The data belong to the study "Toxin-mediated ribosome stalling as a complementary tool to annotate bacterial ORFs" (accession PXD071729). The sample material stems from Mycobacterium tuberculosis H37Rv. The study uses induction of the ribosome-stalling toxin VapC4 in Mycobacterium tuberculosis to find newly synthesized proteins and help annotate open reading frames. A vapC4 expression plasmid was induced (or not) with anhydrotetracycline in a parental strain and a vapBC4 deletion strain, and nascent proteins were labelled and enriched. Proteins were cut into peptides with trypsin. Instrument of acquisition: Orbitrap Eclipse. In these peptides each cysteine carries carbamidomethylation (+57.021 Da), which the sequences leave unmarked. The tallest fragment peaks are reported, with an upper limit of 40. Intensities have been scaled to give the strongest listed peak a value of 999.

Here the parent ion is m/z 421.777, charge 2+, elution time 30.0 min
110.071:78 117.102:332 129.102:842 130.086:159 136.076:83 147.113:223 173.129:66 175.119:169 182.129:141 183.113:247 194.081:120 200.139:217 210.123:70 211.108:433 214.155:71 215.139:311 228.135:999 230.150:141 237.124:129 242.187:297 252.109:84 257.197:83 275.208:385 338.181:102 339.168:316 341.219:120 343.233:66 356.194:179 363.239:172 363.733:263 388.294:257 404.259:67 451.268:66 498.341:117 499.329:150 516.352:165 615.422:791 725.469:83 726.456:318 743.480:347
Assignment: VQVQIKK, almost certain, 99%
Modifications: none
Formula: C38H71N11O10
Monoisotopic mass: 841.5385 Da
Matched intensity: 69%
Cleavages seen: 6 of 6
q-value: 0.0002
From protein: Deazaflavin-dependent nitroreductase (ddn, P9WP15)
Position in protein: 98-104
Species: Mycobacterium tuberculosis
Order taken from the database: none
Peak labels: {"y1-H2O": 129.102, "y1-NH3": 130.086, "y1": 147.113, "a2": 200.139, "b2-H2O": 210.123, "b2-NH3": 211.108, "b2": 228.135, "int IK": 242.187, "y2-H2O": 257.197, "y2": 275.208, "int VQI": 341.219, "int QVQ": 356.194, "y6-NH3++": 363.733, "y3": 388.294, "y4-H2O": 498.341, "y4-NH3": 499.329, "y4": 516.352, "y5": 615.422, "y6-NH3": 726.456, "y6": 743.480}